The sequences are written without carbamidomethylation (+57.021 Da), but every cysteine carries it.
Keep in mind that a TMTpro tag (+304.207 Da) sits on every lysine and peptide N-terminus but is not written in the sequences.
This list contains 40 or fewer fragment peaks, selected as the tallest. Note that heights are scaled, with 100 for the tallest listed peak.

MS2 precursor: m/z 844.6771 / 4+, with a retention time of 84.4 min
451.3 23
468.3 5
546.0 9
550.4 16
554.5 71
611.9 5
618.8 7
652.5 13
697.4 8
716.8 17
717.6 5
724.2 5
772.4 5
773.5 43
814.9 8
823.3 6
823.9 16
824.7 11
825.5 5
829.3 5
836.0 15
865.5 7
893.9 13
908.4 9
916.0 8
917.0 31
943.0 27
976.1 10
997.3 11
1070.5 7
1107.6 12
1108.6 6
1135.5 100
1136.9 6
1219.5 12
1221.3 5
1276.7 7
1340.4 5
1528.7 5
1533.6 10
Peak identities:
- 451.3: y1
- 550.4: y2
- 554.5: y7²⁺
- 618.8: y8²⁺
- 652.5: b9²⁺
- 697.4: y3
- 716.8: b10²⁺
- 772.4: y10²⁺
- 773.5: b11²⁺
- 814.9: b12-H2O²⁺
- 823.9: b12²⁺
- 865.5: y12²⁺
- 908.4: b14-H2O²⁺ or b14-NH3²⁺
- 916.0: y13²⁺
- 917.0: b14²⁺
- 997.3: b15²⁺
- 1070.5: b16²⁺
- 1107.6: y7
- 1108.6: y7 iso1
- 1135.5: b17²⁺
- 1219.5: b19²⁺ or y8-NH3
- 1340.4: b21²⁺
- 1528.7: b11-NH3
Suggested sequence: AYHEQLSVAEITN(+0.98)ACFEPANQM(+15.99)VK
Match confidence: probable, 95%
Other possibilities: none in contention
Mods: deamidation on N13 and oxidation on M22 | Calculated mass: 3374.6772 Da | Share of listed intensity explained: 74% | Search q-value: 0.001 | Precursor neutral mass: 3374.679 Da

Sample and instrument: Species: Homo sapiens. Digestion enzyme: trypsin. Fragment spectra were generated by CID and measured on Orbitrap Fusion Lumos. Low-resolution MS/MS; allow 0.5 m/z on fragment masses.